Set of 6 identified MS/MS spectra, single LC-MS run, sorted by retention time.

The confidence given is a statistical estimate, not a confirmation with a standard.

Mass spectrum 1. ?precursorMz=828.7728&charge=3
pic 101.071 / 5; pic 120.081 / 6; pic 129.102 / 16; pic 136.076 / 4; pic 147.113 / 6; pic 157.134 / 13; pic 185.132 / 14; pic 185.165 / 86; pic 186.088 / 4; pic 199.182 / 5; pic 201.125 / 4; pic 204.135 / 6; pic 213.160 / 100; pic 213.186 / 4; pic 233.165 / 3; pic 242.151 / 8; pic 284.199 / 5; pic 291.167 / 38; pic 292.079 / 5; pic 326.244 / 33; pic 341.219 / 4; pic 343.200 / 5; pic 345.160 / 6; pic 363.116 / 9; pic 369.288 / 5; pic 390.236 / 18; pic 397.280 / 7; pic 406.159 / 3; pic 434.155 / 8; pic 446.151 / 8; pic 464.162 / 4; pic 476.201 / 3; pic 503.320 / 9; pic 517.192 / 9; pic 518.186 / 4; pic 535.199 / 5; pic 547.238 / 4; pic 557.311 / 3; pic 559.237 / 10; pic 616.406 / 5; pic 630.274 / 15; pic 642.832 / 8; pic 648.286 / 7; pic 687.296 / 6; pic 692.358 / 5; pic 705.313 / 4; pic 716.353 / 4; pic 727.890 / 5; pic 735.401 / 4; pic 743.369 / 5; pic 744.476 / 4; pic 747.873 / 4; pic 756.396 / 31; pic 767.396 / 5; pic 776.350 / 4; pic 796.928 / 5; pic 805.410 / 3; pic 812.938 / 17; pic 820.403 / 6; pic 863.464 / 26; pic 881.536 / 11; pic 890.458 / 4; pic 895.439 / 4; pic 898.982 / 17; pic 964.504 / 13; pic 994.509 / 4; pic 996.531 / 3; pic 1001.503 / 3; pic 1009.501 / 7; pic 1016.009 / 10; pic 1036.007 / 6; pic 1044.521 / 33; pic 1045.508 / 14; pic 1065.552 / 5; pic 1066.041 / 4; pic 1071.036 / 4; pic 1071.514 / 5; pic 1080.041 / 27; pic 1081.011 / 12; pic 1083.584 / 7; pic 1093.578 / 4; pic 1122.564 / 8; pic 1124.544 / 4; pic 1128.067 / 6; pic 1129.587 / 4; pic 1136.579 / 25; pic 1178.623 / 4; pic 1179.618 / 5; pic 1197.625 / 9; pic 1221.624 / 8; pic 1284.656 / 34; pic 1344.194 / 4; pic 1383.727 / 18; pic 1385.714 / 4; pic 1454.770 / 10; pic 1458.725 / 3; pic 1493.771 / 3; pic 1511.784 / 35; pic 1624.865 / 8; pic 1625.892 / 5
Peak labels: y1 +K 147.11, y2 +G 204.14, y3 +S 291.17, y4 +V 390.24, y5 +L 503.32, y6 +L 616.41, y10 1083.58, y11 +N 1197.63, y12 +S 1284.66, y12++ 642.83, y13 +V 1383.73, y14 +A 1454.77, y14++ 727.89, y15 +G 1511.78, y15++ 756.40, y16 +I 1624.87, y16++ 812.94, y17++ +T 863.46, y18++ +A 898.98, y19++ +M 964.50, y20++ +C 1016.01, y21++ +G 1044.52, y22++ +A 1080.04, y23++ +L 1136.58, b2 +LV 213.16, b3 +L 326.24, b4 +A 397.28, b6 +GC 557.31, y1-H2O 129.10, y11-H2O 1179.62, y15-H2O 1493.77, y18-NH3++ 890.46, y21-NH3++ 1036.01, y22-H2O++ 1071.04, y22-NH3++ 1071.51, y23-NH3++ 1128.07, a2 185.17, a4 369.29, int. QL 242.15, int. VLA 284.20, int. GCM 292.08, int. VLAG 341.22, int. ATIG 343.20, int. LAGC 345.16, int. AGCM 363.12, Q immonium 101.07
Matches: {"LVLAGCMATIGAVSNSDHQLLVSGK": 0.90}
From protein: Large ribosomal subunit protein uL2 (rplB, F0REZ5); Protein positions: 183-207

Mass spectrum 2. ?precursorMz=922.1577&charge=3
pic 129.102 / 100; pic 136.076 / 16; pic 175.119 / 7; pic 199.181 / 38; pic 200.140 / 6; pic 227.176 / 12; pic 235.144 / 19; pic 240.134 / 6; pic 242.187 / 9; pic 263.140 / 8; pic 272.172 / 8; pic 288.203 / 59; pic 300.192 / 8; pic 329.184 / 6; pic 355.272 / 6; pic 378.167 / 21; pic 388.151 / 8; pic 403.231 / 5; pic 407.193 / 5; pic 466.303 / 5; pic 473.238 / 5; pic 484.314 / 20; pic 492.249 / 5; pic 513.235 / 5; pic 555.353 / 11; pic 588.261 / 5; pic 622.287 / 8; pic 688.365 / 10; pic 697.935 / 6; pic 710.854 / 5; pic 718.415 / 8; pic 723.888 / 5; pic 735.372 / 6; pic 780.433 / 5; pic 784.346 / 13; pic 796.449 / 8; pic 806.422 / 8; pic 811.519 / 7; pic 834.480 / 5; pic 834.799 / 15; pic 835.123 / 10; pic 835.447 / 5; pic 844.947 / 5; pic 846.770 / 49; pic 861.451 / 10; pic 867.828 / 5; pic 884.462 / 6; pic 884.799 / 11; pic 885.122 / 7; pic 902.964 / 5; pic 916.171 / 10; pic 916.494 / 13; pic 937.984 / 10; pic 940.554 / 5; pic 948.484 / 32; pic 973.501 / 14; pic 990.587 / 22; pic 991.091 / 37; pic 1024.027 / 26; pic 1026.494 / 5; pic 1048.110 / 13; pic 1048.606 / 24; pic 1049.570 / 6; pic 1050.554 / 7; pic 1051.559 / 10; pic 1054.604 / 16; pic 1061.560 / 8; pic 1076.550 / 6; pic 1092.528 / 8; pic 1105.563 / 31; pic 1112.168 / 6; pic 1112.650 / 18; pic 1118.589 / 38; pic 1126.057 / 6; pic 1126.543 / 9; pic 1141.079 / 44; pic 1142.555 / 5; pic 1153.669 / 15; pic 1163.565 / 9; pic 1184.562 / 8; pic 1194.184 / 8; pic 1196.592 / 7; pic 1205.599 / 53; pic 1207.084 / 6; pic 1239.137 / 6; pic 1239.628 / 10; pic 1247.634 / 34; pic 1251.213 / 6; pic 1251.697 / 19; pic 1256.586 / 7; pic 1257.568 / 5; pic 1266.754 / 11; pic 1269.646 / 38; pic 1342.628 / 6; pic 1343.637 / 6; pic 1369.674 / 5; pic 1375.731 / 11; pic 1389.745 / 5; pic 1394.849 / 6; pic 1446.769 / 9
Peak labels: y1 +R 175.12, y2 +L 288.20, y3 +D 403.23, y7 861.45, y8 +S 948.48, y9 +I 1061.56, y10 +G 1118.59, y11 +E 1247.63, y12 +K 1375.73, y12++ 688.37, y13 +A 1446.77, y13++ 723.89, y14++ +L 780.43, y15++ +E 844.95, y17++ +AD 937.98, y18++ +A 973.50, y19++ +T 1024.03, y20++ +Y 1105.56, y21++ +A 1141.08, y23++ +KE 1269.65, y23+++ 846.77, y24+++ +I 884.46, b2 +II 227.18, b3 +K 355.27, b4 +E 484.31, b5 +A 555.35, b6 +Y 718.42, b11 1205.60, b23++ 1239.14, y22-H2O++ 1196.59, b4-H2O 466.30, a2 199.18, int. AK 200.14, int. IK 242.19, int. KEA 329.18, int. AYTA 407.19, int. KEAY 492.25, Y immonium 136.08, y24+++ iso1 884.80, b23++ iso1 1239.63
Matches: {"IIKEAYTAADELAKEGISCEIIDLR": 0.90}
From protein: Pyruvate dehydrogenase (Acetyl-transferring) (Celly_1956, F0RD77); Protein positions: 212-236

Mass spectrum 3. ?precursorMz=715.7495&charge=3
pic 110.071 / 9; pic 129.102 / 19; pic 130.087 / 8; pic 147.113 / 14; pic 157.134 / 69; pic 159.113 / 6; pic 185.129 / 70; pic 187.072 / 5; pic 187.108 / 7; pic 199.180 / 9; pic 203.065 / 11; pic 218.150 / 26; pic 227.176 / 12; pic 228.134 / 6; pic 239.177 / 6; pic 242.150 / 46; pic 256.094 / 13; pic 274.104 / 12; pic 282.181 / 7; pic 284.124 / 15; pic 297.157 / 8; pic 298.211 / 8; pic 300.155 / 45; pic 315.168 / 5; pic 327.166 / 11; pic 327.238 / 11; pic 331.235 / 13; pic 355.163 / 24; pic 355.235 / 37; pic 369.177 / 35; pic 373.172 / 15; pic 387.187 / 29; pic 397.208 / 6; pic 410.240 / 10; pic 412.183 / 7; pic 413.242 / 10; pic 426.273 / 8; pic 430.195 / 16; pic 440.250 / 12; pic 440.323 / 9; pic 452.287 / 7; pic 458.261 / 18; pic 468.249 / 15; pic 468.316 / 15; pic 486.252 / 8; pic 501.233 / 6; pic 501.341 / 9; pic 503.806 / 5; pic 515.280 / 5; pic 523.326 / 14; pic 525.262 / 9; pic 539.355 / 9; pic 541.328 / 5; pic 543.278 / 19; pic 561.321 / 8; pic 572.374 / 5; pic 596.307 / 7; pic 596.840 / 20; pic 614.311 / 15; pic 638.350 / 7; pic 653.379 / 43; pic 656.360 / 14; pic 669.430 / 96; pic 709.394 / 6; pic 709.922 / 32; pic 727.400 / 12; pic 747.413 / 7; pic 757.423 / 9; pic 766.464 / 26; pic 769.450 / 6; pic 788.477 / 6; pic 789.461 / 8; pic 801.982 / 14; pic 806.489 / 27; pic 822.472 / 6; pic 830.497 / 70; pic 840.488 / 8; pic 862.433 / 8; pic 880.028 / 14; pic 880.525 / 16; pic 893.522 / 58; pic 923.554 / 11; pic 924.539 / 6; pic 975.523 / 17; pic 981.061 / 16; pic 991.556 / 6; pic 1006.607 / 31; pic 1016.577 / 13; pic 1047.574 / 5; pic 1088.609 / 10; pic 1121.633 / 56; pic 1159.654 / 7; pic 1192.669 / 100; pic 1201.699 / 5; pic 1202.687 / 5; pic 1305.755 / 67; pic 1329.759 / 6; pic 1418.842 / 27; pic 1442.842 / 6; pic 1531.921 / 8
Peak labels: y1 +K 147.11, y2 +A 218.15, y3 +I 331.24, y5 +GL 501.34, y6 +A 572.37, y7 +P 669.43, y8 +H 806.49, y9 +S 893.52, y10 +I 1006.61, y10++ 503.81, y11 +D 1121.63, y11++ 561.32, y12 +A 1192.67, y12++ 596.84, y13 +L 1305.76, y13++ 653.38, y14 +L 1418.84, y14++ 709.92, y15 +L 1531.92, y15++ 766.46, y16++ +A 801.98, y17++ +G 830.50, y18++ +V 880.03, y20++ +DS 981.06, y21++ +A 1016.58, b2 +IA 185.13, b3 +D 300.16, b4 +S 387.19, b5 +V 486.25, b6 +G 543.28, b7 +A 614.31, b8 +L 727.40, b9 +L 840.49, y1-H2O 129.10, y1-NH3 130.09, y8-NH3 789.46, b4-H2O 369.18, b5-H2O 468.25, b6-H2O 525.26, b7-H2O 596.31, b8-H2O 709.39, b9-H2O 822.47, a2 157.13, a5 458.26, a6 515.28, int. SV-CO 159.11, int. AD 187.07, int. SV 187.11, int. LL-CO 199.18, int. DS 203.07, int. LL 227.18, int. VGA 228.13, int. GAL 242.15, int. ADS-H2O 256.09, int. ADS 274.10, int. ALL 298.21, int. SVGA 315.17, int. GALL 355.24, int. ADSV 373.17, int. LLAD 413.24, int. PAGLI 452.29, int. PAGLIA 523.33, H immonium 110.07, y18++ iso1 880.53
Matches: {"IADSVGALLLADISHPAGLIAK": 0.99}
Calculated monoisotopic mass: 2144.2205 Da; From protein: Serine hydroxymethyltransferase (glyA, F0R9X8); Protein positions: 182-203

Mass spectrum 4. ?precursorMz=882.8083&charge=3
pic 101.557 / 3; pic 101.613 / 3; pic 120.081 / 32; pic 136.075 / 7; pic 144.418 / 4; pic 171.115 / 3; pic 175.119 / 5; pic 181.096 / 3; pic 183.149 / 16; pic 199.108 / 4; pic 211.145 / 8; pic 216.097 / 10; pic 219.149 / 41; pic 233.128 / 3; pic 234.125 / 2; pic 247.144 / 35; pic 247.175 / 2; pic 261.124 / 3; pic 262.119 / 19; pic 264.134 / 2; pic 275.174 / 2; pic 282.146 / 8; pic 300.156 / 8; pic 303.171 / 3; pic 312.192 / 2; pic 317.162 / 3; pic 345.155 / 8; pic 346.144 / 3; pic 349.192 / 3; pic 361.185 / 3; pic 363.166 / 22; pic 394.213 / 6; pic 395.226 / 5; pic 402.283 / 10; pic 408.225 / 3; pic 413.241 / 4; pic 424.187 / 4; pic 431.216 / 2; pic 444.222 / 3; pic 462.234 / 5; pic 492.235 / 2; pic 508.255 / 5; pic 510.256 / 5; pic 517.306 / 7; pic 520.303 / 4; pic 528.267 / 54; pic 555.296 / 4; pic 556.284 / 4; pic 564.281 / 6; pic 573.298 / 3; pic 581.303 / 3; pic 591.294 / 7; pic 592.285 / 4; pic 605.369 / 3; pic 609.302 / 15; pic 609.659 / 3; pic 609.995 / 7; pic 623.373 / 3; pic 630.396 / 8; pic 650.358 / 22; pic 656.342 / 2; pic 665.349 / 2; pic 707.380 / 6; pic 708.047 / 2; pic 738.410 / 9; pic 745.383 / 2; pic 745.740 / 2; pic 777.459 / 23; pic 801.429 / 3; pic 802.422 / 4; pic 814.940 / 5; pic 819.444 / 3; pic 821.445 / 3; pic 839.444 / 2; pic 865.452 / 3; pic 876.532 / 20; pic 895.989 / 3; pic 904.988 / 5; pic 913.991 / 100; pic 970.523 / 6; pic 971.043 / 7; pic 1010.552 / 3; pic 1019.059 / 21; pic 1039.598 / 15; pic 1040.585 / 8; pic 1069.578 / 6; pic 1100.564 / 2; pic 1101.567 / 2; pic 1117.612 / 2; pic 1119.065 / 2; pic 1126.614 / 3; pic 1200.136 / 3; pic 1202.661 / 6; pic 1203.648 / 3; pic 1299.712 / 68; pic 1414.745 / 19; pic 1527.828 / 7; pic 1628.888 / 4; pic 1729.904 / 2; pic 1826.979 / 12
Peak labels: y1 +R 175.12, y3 +KV 402.28, y4 +D 517.31, y5 +I 630.40, y6 +F 777.46, y7 +V 876.53, y8 +Y 1039.60, y8++ 520.30, y9 +Y 1202.66, y10 +P 1299.71, y10++ 650.36, y11 +D 1414.75, y12 +L 1527.83, y13 +T 1628.89, y13++ 814.94, y14 +T 1729.90, y14++ 865.45, y15 +P 1826.98, y15++ 913.99, y16++ +I 970.52, y17++ +P 1019.06, y18++ +T 1069.58, y19++ +N 1126.61, y20++ +F 1200.14, b2 +FV 247.14, b3 +F 394.21, b4 +N 508.26, b5 +T 609.30, b7 +PI 819.44, y15-H2O++ 904.99, y17-NH3++ 1010.55, y19-H2O++ 1117.61, b5-H2O 591.29, b5-NH3 592.29, b7-H2O 801.43, b7-NH3 802.42, b10-H2O 1100.56, b10-NH3 1101.57, a2 219.15, int. TP-CO 171.12, int. TP-H2O 181.10, int. PI-CO 183.15, int. TP 199.11, int. PI 211.15, int. NT 216.10, int. PY-CO 233.13, int. FN-CO 234.13, int. PY 261.12, int. FN 262.12, int. PTT-H2O 282.15, int. PTT 300.16, int. TPI 312.19, int. FNT-H2O 345.16, int. VFN 361.19, int. FNT 363.17, int. IPTT 413.24, int. PYY 424.19, int. TTLD 431.22, int. VFNT 462.23, int. PTTLD 528.27, int. PIPTTL 623.37, F immonium 120.08, Y immonium 136.08
Matches: {"FVFNTPIPTTLDPYYVFIDKVR with an M+1 precursor": 0.99}
Calculated monoisotopic mass: 2644.3941 Da; From protein: Alkyl hydroperoxide reductase/ Thiol specific antioxidant/ Mal allergen (Celly_2819, F0RBI6); Protein positions: 64-85

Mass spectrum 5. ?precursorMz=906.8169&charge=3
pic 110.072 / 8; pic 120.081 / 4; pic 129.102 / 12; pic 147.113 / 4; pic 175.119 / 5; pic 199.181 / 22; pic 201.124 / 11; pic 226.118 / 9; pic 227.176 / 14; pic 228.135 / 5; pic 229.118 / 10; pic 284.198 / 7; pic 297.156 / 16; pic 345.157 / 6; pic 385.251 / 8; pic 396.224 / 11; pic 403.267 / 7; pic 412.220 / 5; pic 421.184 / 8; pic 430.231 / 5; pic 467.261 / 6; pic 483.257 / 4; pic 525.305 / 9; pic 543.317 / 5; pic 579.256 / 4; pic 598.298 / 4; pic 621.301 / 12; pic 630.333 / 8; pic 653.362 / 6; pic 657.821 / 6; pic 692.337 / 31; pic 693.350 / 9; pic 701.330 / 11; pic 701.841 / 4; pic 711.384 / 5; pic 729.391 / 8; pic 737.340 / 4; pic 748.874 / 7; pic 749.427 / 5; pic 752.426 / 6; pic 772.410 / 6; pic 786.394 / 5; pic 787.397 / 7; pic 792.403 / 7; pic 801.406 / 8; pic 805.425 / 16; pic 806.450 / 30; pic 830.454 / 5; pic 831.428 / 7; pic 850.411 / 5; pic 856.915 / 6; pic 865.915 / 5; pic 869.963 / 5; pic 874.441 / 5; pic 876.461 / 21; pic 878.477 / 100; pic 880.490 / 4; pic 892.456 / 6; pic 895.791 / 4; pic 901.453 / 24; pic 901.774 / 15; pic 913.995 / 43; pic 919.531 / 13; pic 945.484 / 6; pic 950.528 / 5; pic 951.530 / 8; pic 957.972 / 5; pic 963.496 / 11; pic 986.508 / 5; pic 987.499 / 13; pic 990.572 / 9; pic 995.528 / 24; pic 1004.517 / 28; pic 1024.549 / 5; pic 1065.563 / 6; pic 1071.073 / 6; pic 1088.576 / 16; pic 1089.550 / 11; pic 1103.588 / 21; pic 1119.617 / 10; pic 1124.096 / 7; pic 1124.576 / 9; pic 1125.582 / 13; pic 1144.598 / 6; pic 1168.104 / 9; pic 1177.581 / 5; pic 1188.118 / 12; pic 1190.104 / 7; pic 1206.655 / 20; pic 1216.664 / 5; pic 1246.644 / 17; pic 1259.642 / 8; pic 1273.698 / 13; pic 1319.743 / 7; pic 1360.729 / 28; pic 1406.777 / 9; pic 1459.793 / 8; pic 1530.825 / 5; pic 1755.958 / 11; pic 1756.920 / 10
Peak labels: y1 +K 147.11, y3 +QK 403.27, y5 +CD 621.30, y6 +A 692.34, y7 +I 805.43, y8 +A 876.46, y9 +Q 1004.52, y10 +V 1103.59, y11 +L 1216.66, y12 +G 1273.70, y13 +S 1360.73, y14 +V 1459.79, y15 +A 1530.83, y18 +PGA 1755.96, y18++ 878.48, y19++ +A 914.00, y20++ +Y 995.53, y21++ +W 1088.58, y22++ +A 1124.10, y25++ +GTS 1246.64, y25+++ 831.43, b2 +LL 227.18, b3 +G 284.20, b4 +T 385.25, b6 +SA 543.32, b7 +W 729.39, b8 +Y 892.46, b9 +A 963.50, b13 1259.64, y1-H2O 129.10, y9-H2O 986.51, y9-NH3 987.50, y18-NH3++ 869.96, b6-H2O 525.31, b7-H2O 711.38, b8-H2O 874.44, b9-H2O 945.48, a2 199.18, int. APG 226.12, int. VQ 228.14, int. APGA 297.16, int. SAW 345.16, int. PGAAV 396.22, int. PGAAVS 483.26
Matches: {"LLGTSAWYAPGAAVSGLVQAIACDQKK": 0.90}
From protein: Malate dehydrogenase (mdh, F0RGC3); Protein positions: 220-246

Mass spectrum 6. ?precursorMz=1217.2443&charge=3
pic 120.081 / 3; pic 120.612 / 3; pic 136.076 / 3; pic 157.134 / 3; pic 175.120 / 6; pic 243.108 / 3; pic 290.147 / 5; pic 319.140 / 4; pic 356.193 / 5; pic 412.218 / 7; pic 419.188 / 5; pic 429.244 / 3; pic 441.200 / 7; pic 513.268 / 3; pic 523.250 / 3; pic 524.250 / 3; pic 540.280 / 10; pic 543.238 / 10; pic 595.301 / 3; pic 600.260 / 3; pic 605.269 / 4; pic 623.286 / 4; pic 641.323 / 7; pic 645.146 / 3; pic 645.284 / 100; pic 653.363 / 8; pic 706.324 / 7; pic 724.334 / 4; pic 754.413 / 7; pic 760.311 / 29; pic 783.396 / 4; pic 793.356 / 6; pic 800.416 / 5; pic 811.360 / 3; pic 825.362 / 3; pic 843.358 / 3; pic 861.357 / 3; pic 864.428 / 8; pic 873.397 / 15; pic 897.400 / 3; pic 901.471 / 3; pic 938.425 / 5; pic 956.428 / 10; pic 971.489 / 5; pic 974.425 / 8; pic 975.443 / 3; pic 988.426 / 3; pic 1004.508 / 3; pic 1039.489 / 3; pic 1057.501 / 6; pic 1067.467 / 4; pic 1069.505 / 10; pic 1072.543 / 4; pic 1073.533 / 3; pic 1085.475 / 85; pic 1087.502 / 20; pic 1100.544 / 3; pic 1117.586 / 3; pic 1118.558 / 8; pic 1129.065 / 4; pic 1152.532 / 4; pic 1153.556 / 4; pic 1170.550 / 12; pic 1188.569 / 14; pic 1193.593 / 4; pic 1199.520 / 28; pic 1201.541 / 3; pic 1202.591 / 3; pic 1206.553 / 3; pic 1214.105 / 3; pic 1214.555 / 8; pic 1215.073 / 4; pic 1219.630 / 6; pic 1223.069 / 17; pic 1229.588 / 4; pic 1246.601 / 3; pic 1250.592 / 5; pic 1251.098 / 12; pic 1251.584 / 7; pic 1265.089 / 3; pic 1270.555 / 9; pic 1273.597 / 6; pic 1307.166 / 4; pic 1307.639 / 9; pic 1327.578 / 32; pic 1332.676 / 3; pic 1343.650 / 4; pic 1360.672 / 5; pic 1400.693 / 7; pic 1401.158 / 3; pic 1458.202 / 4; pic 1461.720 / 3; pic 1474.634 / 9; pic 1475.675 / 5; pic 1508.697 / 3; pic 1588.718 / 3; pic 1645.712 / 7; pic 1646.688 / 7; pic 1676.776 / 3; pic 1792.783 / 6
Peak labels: y1 +R 175.12, y2 +D 290.15, y3 +E 419.19, y5 +PE 645.28, y6 +D 760.31, y7 +L 873.40, y8 +D 988.43, y9 +P 1085.48, y9++ 543.24, y10 +N 1199.52, y10++ 600.26, y11 +A 1270.56, y12 +G 1327.58, y13 +F 1474.63, y15 +GN 1645.71, y16 +F 1792.78, b6 623.29, b7 +T 724.33, b8 +S 811.36, b9 +Y 974.43, b10 +I 1087.50, b11 +T 1188.57, y9-H2O 1067.47, b6-H2O 605.27, b7-H2O 706.32, b8-H2O 793.36, b9-H2O 956.43, b10-H2O 1069.51, b11-H2O 1170.55, int. NQ 243.11, int. FGN 319.14, int. LNQ 356.19, int. PDLD 441.20, F immonium 120.08, Y immonium 136.08
Matches: {"LMGSYATSYITP[Oxidation]SLNQLFGNFGANPDLDPEEDR with an M+1 precursor": 0.90}
Calculated monoisotopic mass: 3647.6726 Da; From protein: TonB-dependent receptor plug (Celly_0153, F0RGG3); Protein positions: 412-444

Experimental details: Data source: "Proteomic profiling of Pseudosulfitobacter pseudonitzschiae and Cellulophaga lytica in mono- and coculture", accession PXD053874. Organisms in this study: Cellulophaga lytica and Pseudosulfitobacter pseudonitzschiae. The study examines how coculture on agar affects the proteomes of the marine bacteria Pseudosulfitobacter pseudonitzschiae SW and Cellulophaga lytica PlyA2, which interact through microbial hitchhiking. Monocultures of each strain and cocultures were grown on rich marine agar, with four biological replicate plates per condition, and analysed by label-free shotgun proteomics. Recorded for this sample: material: cells from agar colonies; medium: RMAR agar (1.2% agar). Proteolysis was carried out with trypsin. These are HCD spectra acquired on Orbitrap Exploris 480.